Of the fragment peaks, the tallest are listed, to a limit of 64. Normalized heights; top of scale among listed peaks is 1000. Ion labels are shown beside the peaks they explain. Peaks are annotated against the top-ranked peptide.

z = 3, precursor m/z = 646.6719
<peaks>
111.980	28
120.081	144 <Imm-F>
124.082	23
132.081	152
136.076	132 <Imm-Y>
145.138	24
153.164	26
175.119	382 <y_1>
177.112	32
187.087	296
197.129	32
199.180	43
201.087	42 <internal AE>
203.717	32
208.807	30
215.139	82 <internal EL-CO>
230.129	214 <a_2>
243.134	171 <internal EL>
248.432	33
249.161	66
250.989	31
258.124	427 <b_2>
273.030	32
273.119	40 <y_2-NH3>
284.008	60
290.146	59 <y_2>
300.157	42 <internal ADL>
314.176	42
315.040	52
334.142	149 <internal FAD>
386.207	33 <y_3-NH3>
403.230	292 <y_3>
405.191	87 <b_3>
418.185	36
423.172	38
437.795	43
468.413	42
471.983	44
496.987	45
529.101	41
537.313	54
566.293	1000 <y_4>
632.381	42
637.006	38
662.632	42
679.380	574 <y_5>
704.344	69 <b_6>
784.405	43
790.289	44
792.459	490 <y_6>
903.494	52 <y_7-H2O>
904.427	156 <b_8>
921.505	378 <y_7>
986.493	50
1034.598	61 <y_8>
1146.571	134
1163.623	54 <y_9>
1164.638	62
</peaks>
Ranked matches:
#1 AWFADLAELELLYLDR, 99%
Modifications: none; Formula: C92H136N20O26; Calculated mass: 1936.9935 Da; Error: +0.2 ppm; Explained intensity: 74%; Protein: Nyctalopin (NYX, Q9GZU5); Residues: 267-282; Species: Homo sapiens

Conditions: Material from Homo sapiens was analysed. Peptides were generated by digestion with trypsin. Fragmentation mode: HCD.